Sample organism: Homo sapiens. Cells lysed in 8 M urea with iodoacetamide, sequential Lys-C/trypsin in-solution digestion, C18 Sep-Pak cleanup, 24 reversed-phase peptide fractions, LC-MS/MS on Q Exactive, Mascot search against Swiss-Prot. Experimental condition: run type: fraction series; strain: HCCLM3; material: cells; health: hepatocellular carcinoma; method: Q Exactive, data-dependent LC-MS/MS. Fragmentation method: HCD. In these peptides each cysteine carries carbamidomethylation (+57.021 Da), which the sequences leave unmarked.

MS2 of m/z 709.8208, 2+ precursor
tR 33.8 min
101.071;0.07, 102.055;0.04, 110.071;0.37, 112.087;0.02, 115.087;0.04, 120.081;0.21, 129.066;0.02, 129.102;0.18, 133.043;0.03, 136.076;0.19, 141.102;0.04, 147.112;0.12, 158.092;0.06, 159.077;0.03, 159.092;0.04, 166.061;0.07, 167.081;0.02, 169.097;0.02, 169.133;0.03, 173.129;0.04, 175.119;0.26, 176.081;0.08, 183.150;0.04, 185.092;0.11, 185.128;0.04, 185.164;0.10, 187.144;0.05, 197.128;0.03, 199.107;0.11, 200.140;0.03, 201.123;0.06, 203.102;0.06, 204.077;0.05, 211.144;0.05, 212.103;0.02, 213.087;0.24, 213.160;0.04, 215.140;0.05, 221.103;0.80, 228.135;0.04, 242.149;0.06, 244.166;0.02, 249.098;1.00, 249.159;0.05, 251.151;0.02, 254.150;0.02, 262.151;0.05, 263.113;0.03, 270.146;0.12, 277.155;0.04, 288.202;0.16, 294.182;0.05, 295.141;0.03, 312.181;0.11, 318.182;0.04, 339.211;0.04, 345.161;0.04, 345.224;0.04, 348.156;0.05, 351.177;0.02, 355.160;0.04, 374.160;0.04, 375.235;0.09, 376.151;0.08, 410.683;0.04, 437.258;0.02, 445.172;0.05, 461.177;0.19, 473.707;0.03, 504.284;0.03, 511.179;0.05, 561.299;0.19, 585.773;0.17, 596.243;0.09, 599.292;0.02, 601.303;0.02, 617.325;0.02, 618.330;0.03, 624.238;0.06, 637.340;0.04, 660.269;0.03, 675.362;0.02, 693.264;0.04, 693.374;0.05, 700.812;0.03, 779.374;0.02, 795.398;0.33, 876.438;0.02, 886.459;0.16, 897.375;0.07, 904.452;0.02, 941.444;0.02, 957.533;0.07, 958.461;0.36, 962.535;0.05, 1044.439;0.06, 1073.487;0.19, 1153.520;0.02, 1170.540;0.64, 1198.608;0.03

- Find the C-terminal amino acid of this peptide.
  Arginine, i.e. R.

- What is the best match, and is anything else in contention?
  #1 [-17.0265]-QHPDYSFGELSR 99%

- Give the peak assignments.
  {"249.10": "b2", "221.10": "a2", "1170.54": "y10", "110.07": "H immonium", "958.46": "y8", "795.40": "y7", "175.12": "y1", "213.09": "internal-PD", "120.08": "F immonium", "1073.49": "y9", "461.18": "b4", "561.30": "y5", "136.08": "Y immonium", "585.77": "y10++", "185.09": "internal-PD-CO", "375.24": "y3", "596.24": "a5", "376.15": "internal-PDY", "101.07": "Q immonium", "201.12": "internal-LS", "158.09": "y1-NH3", "624.24": "b5", "262.15": "y2", "102.06": "E immonium", "693.26": "b6-H2O", "173.13": "internal-LS-CO", "700.81": "p-H2O++", "1153.52": "y10-NH3", "112.09": "R-NH3 immonium"}

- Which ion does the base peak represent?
  The ion b2 gives the peak at m/z 249.098; it corresponds to the first 2 residues (QH), charge 1+.

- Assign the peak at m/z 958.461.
  Assignment for m/z 958.461: y8, i.e. the last 8 residues (YSFGELSR), charge 1+.

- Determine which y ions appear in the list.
  y1, y2, y3, y5, y7, y8, y9 and y10.

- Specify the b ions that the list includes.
  b2, b4 and b5.